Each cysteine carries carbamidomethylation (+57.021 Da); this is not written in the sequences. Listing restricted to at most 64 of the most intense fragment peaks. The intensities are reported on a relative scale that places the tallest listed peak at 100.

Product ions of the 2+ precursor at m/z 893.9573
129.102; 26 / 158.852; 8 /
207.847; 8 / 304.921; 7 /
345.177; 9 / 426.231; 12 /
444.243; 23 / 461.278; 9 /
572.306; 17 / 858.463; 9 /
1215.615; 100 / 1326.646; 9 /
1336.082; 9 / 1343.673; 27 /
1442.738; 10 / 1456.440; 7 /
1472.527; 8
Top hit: TDKVQPMEANIASVQR
Est. probability: 90%
Alternatives: none
Modified residues: none
Chemical formula: C74H127N23O26S
Monoisotopic mass: 1785.9043 Da
Share of listed intensity explained: 70%
Cleavages seen: 3 of 15
Protein's organism: Aspergillus brasiliensis
Neutral mass: 1785.900 Da
Stretches of unproven order: T1-K3, P6-R16
Peaks accounted for:
129.102; 26 = ? / 158.852; 8 = ? /
207.847; 8 = ? / 304.921; 7 = ? /
345.177; 9 = b3 / 426.231; 12 = b4-H2O /
444.243; 23 = b4 / 461.278; 9 = ? /
572.306; 17 = b5 / 858.463; 9 = ? /
1215.615; 100 = y11 / 1326.646; 9 = y12-NH3 /
1336.082; 9 = ? / 1343.673; 27 = y12 /
1442.738; 10 = y13 / 1456.440; 7 = ? /
1472.527; 8 = ?

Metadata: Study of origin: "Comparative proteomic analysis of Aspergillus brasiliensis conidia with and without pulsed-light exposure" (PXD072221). The material is from Aspergillus brasiliensis CBS 101740. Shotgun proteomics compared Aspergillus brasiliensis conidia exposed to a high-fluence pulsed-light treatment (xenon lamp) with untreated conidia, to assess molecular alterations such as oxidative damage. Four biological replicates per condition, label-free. Sample details: strain: CBS 101740; material: conidia; treatment: pulsed light; dose: 1.24 J/cm2. Proteins were subjected to digestion with trypsin. Data were collected on Q Exactive HF.